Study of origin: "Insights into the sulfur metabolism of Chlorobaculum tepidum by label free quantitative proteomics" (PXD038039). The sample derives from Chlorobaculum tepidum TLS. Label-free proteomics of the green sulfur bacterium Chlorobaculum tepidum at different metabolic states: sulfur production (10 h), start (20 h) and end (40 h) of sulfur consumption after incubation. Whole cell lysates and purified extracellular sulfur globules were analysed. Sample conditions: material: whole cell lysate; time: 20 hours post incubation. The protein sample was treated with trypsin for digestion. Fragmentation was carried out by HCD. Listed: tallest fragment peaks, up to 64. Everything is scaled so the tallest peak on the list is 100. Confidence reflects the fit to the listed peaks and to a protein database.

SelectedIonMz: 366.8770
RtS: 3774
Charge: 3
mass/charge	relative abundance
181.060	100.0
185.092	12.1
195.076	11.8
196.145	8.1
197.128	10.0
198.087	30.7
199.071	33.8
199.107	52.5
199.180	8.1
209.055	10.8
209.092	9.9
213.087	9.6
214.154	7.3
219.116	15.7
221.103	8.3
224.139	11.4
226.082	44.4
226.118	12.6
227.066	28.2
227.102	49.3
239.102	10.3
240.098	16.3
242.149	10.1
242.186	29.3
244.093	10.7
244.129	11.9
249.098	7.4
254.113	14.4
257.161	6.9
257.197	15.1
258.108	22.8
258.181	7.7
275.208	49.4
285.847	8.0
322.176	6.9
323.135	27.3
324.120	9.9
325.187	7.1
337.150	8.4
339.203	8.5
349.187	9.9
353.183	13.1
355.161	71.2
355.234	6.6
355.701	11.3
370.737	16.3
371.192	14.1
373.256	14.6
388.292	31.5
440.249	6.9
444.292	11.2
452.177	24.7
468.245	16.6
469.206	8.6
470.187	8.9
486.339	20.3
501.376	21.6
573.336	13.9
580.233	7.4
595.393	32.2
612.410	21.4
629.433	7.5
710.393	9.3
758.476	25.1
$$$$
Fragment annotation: {"y2 +KK": 275.208, "y3 +L": 388.292, "y4 +L": 501.376, "y5 +Q": 629.433, "y6 +E": 758.476, "y7^3+ +P": 285.847, "b2 +QD": 244.093, "b4 +PE": 470.187, "y2-H2O": 257.197, "y2-NH3": 258.181, "y5-NH3": 612.410, "y6-H2O^2+": 370.737, "b2-H2O": 226.082, "b2-NH3": 227.066, "b3-H2O": 323.135, "b3-NH3": 324.120, "b4-H2O": 452.177, "b5-H2O": 580.233, "b8-NH3^2+": 468.245, "int(PEQ-H2O)": 337.150, "int(EQL-H2O)": 353.183, "int(PEQ)": 355.161, "int(QLL)": 355.234, "int(EQL)": 371.192}
Call: QDPEQLLKK (almost certain, 99%)
Modified residues: none
Calculated monoisotopic mass: 1097.6081 Da
Precursor mass error: +1.0 ppm
Bond coverage: 6 of 8
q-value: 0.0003
From protein: GTP cyclohydrolase 1 (folE, Q8KEA8)
Residues: 84-92
Protein's organism: Chlorobaculum tepidum
Precursor neutral mass: 1097.609 Da